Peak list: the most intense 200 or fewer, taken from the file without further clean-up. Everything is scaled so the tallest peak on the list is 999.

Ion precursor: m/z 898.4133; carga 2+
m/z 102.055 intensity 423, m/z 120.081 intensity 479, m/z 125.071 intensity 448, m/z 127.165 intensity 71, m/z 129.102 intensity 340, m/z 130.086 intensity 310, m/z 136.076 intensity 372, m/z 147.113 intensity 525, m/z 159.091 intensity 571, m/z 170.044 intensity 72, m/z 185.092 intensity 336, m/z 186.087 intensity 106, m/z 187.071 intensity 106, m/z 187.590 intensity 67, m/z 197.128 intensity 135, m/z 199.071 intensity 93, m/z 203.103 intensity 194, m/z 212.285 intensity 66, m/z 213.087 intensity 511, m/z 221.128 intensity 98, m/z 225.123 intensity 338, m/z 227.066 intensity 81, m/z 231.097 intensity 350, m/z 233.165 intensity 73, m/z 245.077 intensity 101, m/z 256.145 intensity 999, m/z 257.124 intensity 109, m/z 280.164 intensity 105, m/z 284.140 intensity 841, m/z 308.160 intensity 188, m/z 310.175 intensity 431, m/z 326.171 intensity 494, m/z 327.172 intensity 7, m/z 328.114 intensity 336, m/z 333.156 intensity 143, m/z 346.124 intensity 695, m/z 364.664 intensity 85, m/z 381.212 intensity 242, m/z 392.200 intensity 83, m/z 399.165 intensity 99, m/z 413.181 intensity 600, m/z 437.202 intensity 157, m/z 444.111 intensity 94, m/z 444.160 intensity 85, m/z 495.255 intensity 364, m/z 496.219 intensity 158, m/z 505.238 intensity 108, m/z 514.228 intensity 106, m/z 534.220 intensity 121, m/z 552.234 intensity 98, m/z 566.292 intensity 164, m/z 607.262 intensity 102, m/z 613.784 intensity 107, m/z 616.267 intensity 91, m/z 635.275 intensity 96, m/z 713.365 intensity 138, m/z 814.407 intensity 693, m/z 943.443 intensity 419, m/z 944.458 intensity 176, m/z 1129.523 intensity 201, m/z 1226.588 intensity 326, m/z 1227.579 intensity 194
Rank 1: (pyro)-QLTEDPWETFANAYK
Probability correct: 99%
Modified residues: cyclisation to pyroglutamate on the N-terminus
Elemental formula: C83H114N18O27
Calculated mass: 1794.8101 Da
Cleavages seen: 12 of 14
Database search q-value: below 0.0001
Observed mass: 1794.812 Da
Residues the ladder does not order: Q1-L2, E4-D5
Ions assigned: 147.113 -> y1, 310.175 -> y2, 381.212 -> y3, 495.255 -> y4, 566.292 -> y5, 713.365 -> y6, 814.407 -> y7, 943.443 -> y8, 1129.523 -> y9, 1226.588 -> y10, 225.123 -> b2, 326.171 -> b3, 129.102 -> y1-H2O, 130.086 -> y1-NH3, 308.160 -> b3-H2O, 437.202 -> b4-H2O, 552.234 -> b5-H2O, 197.128 -> a2, 185.092 -> internal DP-CO, 186.087 -> internal AN, 203.103 -> internal TE-CO, 213.087 -> internal DP, 227.066 -> internal ED-H2O, 231.097 -> internal TE, 245.077 -> internal ED, 256.145 -> internal PW-CO, 257.124 -> internal ANA, 284.140 -> internal PW, 328.114 -> internal TED-H2O, 333.156 -> internal FAN, 346.124 -> internal TED, 399.165 -> internal DPW, 413.181 -> internal PWE, 514.228 -> internal PWET, 102.055 -> immonium E, 120.081 -> immonium F, 136.076 -> immonium Y, 159.091 -> immonium W, 327.172 -> b3 M+1

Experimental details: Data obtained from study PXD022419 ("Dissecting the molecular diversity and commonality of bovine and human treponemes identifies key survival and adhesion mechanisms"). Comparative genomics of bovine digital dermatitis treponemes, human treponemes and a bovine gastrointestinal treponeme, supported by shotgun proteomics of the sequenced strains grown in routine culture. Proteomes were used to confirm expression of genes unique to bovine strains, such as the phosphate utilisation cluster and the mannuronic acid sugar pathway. The protein sample was treated with trypsin for digestion. Acquisition was done on Q Exactive.